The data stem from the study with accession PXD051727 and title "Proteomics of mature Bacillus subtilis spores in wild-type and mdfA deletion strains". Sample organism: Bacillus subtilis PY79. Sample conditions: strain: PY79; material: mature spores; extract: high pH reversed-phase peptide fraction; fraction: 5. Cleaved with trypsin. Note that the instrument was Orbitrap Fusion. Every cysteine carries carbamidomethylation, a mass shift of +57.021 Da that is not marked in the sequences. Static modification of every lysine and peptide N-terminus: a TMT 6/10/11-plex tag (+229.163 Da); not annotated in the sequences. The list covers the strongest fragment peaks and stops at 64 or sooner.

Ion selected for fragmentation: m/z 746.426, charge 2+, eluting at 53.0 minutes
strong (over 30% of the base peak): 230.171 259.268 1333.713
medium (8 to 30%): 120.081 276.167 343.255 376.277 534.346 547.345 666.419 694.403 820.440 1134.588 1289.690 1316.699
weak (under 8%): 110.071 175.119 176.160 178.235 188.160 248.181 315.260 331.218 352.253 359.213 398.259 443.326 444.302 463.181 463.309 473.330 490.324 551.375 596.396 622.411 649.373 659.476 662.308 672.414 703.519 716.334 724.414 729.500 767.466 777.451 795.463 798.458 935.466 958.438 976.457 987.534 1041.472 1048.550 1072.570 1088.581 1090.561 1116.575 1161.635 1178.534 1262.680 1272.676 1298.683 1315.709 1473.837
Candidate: TLIDYSATK with a sodium ion in place of a proton (+21.982 Da); the site is not settled
Conf.: 40%
Assignments: whole tag 230.171; b1 331.218; y1 376.277; b2 444.302; b4 694.403; y5 798.458; y6 935.466; y7 1048.550; a8 1088.581; b8 1116.575; y8 1161.635